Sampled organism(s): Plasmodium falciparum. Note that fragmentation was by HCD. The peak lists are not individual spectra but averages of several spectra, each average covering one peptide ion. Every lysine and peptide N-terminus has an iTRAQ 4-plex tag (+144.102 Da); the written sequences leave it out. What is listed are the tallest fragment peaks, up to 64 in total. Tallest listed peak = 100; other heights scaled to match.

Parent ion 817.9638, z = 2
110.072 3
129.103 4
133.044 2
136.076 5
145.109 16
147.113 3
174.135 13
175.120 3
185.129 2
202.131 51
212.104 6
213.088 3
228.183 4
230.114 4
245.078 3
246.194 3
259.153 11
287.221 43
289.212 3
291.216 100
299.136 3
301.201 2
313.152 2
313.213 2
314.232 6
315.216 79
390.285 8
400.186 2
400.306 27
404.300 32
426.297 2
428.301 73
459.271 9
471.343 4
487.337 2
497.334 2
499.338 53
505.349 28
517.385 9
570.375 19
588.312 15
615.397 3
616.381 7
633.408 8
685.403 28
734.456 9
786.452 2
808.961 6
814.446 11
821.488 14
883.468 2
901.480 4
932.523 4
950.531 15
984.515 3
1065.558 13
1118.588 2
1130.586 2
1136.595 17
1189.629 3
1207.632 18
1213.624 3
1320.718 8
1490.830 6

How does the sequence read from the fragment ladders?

The precursor ion (m/z 817.9638, charge 2+) has a neutral mass of 1633.913 Da.

y series, C-terminal residue first, counted from water plus a proton (19.018):
y1 291.216: +272.198 = K(+144.10)
y2 404.300: +113.084 = L/I
y3 505.349: +101.049 = T
y4 633.408: +128.059 = Q
y5 734.456: +101.048 = T
y6 821.488: +87.032 = S
y7 950.531: +129.043 = E
y8 1065.558: +115.027 = D
y9 1136.595: +71.037 = A
y10 1207.632: +71.037 = A
y11 1320.718: +113.086 = L/I
Beyond the last y ion, up to the whole peptide (MH+): 314.20 = a gap that may be A + V, or G + L/I, after taking off the terminal +144.10 (this step gives no order)

Starting from a proton (1.007), the b series reads from the N-terminus:
b1 202.131: +201.124 = G with the terminal +144.10
b2 315.216: +113.085 = L/I
b3 428.301: +113.085 = L/I
b4 499.338: +71.037 = A
b5 570.375: +71.037 = A
b6 685.403: +115.028 = D
b7 814.446: +129.043 = E
b8 901.480: +87.034 = S
b10 1130.586: +229.106 = a gap that may be Q + T (this step gives no order)
Gap from the last b ion to MH+ - H2O: 486.32 = residues left unassigned

Matched to GILAADESTQTIK, 1633.913 Da calc. These steps cannot tell L from I.

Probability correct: 0.99
What each peak is:
- y1, 291.216
- y2, 404.300
- y3, 505.349
- y4, 633.408
- y5, 734.456
- y6, 821.488
- y7, 950.531
- y8, 1065.558
- y9, 1136.595
- y10, 1207.632
- y11, 1320.718
- b1, 202.131
- b2, 315.216
- b3, 428.301
- b4, 499.338
- b5, 570.375
- b6, 685.403
- b7, 814.446
- b8, 901.480
- b10, 1130.586
- y3-H2O, 487.337
- y4-H2O, 615.397
- y4-NH3, 616.381
- y7-H2O, 932.523
- y9-H2O, 1118.588
- y10-H2O, 1189.629
- b8-H2O, 883.468
- b9-H2O, 984.515
- b11-H2O, 1213.624
- a1, 174.135
- a2, 287.221
- a3, 400.306
- a4, 471.343
- a7, 786.452
- p-H2O^2+, 808.961
- LA internal, 185.129
- TQ-H2O internal, 212.104
- TQ internal, 230.114
- DE internal, 245.078
- whole tag, 145.109